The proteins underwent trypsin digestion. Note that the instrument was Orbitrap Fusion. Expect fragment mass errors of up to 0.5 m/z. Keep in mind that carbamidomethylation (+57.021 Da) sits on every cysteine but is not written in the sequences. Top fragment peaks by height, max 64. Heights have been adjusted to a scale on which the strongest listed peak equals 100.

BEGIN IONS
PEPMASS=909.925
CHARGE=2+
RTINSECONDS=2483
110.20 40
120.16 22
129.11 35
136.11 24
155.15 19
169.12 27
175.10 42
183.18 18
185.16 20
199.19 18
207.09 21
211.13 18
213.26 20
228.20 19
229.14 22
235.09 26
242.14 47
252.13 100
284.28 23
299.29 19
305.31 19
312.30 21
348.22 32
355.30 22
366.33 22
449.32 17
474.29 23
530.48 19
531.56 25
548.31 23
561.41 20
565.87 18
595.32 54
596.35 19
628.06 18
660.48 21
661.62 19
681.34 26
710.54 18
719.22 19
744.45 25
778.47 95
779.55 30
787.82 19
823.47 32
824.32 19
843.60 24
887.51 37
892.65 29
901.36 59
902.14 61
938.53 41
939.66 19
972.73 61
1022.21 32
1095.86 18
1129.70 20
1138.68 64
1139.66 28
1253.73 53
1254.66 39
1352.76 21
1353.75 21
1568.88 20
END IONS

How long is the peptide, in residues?
A total of 15 residues.

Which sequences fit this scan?
* HNNTVDSIDLDCLFR, 99%

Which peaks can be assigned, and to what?
252.13 [b2], 1138.68 [y9], 901.36 [precursor-H2O^2+], 595.32 [y4], 1253.73 [y10], 175.10 [y1], 938.53 [y7], 1254.66 [y10 isotope], 348.22 [b3-H2O], 823.47 [y6], 1139.66 [y9 isotope], 235.09 [b2-NH3], 681.34 [b6], 548.31 [b5-H2O], 366.33 [b3], 120.16 [imm(F)], 1352.76 [y11], 1353.75 [y11 isotope], 596.35 [y4 isotope], 939.66 [y7 isotope], 824.32 [y6 isotope], 710.54 [y5], 449.32 [b4-H2O]

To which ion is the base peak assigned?
What appears at m/z 252.13 is b2, namely the first 2 residues (HN), charge 1+.

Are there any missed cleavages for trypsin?
Zero missed sites.

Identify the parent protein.
5-methyltetrahydropteroyltriglutamate--homocysteine methyltransferase (metE, P57142), residues 84 to 98.